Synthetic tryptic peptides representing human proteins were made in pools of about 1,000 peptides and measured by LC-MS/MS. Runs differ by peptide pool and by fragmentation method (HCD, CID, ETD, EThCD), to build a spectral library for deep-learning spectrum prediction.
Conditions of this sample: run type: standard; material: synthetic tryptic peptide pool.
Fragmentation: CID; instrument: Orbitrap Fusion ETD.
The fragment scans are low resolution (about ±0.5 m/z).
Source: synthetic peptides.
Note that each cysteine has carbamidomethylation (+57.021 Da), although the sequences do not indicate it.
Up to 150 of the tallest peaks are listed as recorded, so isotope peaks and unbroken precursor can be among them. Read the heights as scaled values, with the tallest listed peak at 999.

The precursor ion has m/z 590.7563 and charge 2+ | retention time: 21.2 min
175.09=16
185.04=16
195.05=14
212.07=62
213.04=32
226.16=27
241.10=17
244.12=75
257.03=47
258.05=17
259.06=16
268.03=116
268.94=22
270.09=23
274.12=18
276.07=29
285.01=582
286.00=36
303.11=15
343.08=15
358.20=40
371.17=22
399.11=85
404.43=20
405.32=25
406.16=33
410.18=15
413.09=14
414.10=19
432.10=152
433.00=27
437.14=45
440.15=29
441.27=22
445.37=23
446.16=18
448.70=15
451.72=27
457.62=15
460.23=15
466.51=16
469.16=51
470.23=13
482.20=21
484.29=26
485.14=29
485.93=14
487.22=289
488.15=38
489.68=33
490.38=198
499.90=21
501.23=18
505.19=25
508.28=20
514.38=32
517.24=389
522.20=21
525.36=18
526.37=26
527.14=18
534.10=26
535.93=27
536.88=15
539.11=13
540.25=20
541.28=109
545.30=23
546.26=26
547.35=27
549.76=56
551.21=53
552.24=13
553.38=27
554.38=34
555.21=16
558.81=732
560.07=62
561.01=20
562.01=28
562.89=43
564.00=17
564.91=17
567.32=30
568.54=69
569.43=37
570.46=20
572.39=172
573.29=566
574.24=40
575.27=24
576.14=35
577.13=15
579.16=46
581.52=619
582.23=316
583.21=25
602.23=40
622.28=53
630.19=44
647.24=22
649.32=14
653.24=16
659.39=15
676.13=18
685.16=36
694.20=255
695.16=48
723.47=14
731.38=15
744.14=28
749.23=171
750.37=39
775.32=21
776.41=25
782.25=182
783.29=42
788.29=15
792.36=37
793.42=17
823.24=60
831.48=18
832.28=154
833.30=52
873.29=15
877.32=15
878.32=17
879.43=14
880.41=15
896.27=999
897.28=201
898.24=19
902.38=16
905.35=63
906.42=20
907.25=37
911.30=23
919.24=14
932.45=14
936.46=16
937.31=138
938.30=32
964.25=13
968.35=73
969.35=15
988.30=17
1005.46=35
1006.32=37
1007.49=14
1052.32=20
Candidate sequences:
- (+26.02)-DAGECANYVR 85%
- none of these 15%
Modified residues: an acetaldehyde adduct on the N-terminus; Precursor error: +0.1 ppm; Explained intensity: 23%; Bond coverage: 8 of 9; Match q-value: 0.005
Explained peaks:
mz,ion
558.81,b(5)+
581.52,prec-H2O++
782.25,y(6)+
541.28,b(5)-H2O+
399.11,b(4)+
968.35,y(8)+
551.21,y(4)+
622.28,y(5)+
437.14,y(3)+
630.19,b(6)+
783.29,y(6)+ isotope
1006.32,b(9)+
907.25,b(8)+
744.14,b(7)+
270.09,b(3)+
911.30,y(7)+
371.17,a(4)+
969.35,y(8)+ isotope
1007.49,b(9)+ isotope
552.24,y(4)+ isotope